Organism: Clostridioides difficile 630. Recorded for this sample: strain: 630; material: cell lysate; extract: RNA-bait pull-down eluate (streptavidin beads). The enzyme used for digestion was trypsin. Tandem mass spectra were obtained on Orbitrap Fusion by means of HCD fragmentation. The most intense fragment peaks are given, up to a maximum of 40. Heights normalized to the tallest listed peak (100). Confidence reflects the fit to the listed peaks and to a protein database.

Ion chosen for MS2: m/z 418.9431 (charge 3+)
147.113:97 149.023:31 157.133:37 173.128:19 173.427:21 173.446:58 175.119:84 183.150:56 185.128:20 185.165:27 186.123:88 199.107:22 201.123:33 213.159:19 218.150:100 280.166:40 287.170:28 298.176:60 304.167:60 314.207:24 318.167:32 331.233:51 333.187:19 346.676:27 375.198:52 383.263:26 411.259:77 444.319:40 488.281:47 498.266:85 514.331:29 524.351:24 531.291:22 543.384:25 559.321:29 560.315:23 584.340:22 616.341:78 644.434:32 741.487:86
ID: KVTGKPTVIIAK (prob. 99%)
Mods: none; Calculated mass: 1253.8071 Da; Intensity explained: 41%; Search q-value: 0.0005; Observed mass: 1253.807 Da; Order not shown by the fragments: K1-K5
Ions assigned:
y1 147.113
y2 218.150
y3 331.233
y4 444.319
y5 543.384
y6 644.434
y7 741.487
b5 514.331
y2-NH3 201.123
y3-NH3 314.207
int PTV-H2O 280.166
int TGK 287.170
int PTV 298.176
int PTVI 411.259